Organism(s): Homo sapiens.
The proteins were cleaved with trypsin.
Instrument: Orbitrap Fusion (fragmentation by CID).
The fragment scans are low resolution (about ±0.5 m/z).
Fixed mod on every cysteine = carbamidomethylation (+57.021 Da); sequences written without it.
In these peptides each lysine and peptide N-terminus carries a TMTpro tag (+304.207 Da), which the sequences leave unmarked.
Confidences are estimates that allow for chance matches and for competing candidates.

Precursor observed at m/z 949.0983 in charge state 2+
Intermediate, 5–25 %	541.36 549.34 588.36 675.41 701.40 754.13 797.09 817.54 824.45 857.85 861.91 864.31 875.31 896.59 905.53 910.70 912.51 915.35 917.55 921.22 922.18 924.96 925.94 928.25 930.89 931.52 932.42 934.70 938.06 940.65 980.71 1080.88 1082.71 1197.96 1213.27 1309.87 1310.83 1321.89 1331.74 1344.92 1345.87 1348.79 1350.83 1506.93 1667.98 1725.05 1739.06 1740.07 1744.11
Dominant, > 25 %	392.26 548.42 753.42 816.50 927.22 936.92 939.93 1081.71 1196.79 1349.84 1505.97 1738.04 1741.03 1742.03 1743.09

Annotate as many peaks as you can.
548.42 = y2, 980.71 = y3, 1081.71 = y4, 541.36 = y4^2, 1196.79 = y5, 1309.87 = y6, 1505.97 = y8, 753.42 = y8^2, 392.26 = b1, 588.36 = b3, 701.40 = b4, 816.50 = b5, 917.55 = b6, 1349.84 = b7, 675.41 = b7^2, 1331.74 = b7-H2O, 1321.89 = a7, 939.93 = precursor-H2O^2, 549.34 = y2 iso1, 817.54 = b5 iso1, 1082.71 = y4 iso1, 1197.96 = y5 iso1, 1310.83 = y6 iso1, 1350.83 = b7 iso1, 1506.93 = y8 iso1

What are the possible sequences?
SPVLDTKPK
Confidence: 0.99

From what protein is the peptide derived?
Chloride channel CLIC-like protein 1 (CLCC1, Q96S66), residues 464 to 472.

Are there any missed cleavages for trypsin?
No missed cleavages.

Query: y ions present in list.
y2, y3, y4, y5, y6 and y8.

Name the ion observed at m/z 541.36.
Ion y4^2 is the peak at m/z 541.36: the last 4 residues (TKPK), charge 2+.